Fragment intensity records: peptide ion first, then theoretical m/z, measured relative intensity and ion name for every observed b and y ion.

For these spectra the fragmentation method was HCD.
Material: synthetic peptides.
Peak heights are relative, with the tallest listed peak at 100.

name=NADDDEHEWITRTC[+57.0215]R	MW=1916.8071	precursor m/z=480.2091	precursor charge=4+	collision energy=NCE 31
# mass/charge  I(rel)  Ion
175.119  12  y1
186.087  13  b2
301.114  2  b3
347.177  20  y5^2+
403.719  23  y6^2+
420.208  33  y9^3+
436.197  4  y3
463.223  28  y10^3+
496.758  64  y7^2+
501.565  32  y11^3+
528.562  13  b13^3+
539.907  68  y12^3+
561.280  81  y8^2+
578.250  100  y13^3+
601.929  28  y14^3+
629.809  56  y9^2+
694.330  21  y10^2+
751.844  18  y11^2+
809.357  9  y12^2+
866.871  4  y13^2+

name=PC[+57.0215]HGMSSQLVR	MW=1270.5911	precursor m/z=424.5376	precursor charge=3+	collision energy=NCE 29
# mass/charge  I(rel)  Ion
175.119  33  y1
194.139  4  y3^2+
198.078  14  b3^2+
226.589  23  b4^2+
258.091  4  b2
258.169  3  y4^2+
274.187  44  y2
292.109  21  b5^2+
301.685  4  y5^2+
335.625  30  b6^2+
379.141  6  b7^2+
387.271  96  y3
395.150  8  b3
443.171  100  b8^2+
452.171  43  b4
499.713  44  b9^2+
507.761  4  y9^2+
515.330  59  y4
583.212  25  b5
587.776  12  y10^2+
602.362  49  y5
670.244  13  b6
689.394  60  y6
757.276  8  b7
820.435  4  y7
877.456  4  y8
885.334  7  b8

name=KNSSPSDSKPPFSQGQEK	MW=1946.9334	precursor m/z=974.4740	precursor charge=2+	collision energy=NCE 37
# mass/charge  I(rel)  Ion
243.145  10  b2
461.235  13  y4
589.294  7  y5
676.326  12  y6
716.321  13  b7
823.394  7  y7
910.427  5  y17^2+
920.447  14  y8
931.448  18  b9
1017.500  100  y9
1232.627  11  y11

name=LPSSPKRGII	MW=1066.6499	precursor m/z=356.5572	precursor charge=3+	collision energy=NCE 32
# mass/charge  I(rel)  Ion
132.102  15  y1
211.144  2  b2
342.232  47  y6^2+
385.748  31  y7^2+
412.243  17  b8^2+
429.264  32  y8^2+
458.309  10  y4
468.785  6  b9^2+
477.790  69  y9^2+
586.404  15  y5
683.456  98  y6
770.488  58  y7
823.478  4  b8
857.520  100  y8

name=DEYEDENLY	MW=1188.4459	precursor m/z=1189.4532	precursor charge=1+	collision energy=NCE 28
# mass/charge  I(rel)  Ion
182.081  2  y1
245.077  76  b2
295.165  6  y2
408.140  100  b3
409.208  3  y3
537.183  59  b4
652.210  43  b5
781.252  42  b6
782.320  2  y6
895.295  23  b7
1008.379  71  b8

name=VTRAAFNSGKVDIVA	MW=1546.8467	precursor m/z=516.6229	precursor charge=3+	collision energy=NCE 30
# mass/charge  I(rel)  Ion
189.123  14  y2
201.123  10  b2
323.687  2  b6^2+
357.224  6  b3
380.709  2  b7^2+
424.225  1  b8^2+
428.262  2  b4
499.299  18  b5
516.303  39  y5
566.317  18  b11^2+
623.831  100  b12^2+
646.367  17  b6
674.373  4  y13^2+
680.373  71  b13^2+
701.419  2  y7
729.907  9  b14^2+
760.410  16  b7
788.451  2  y8
847.442  8  b8
904.464  14  b9
1032.558  5  b10
1131.627  2  b11
1246.654  2  b12

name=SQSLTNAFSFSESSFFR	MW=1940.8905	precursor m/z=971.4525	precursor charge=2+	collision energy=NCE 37
# mass/charge  I(rel)  Ion
175.119  60  y1
216.098  100  b2
303.130  46  b3
469.256  16  y3
643.320  50  y5
859.394  38  y7
1006.463  46  y8
1093.495  92  y9
1240.563  70  y10
1311.600  38  y11
1425.643  35  y12
1526.691  40  y13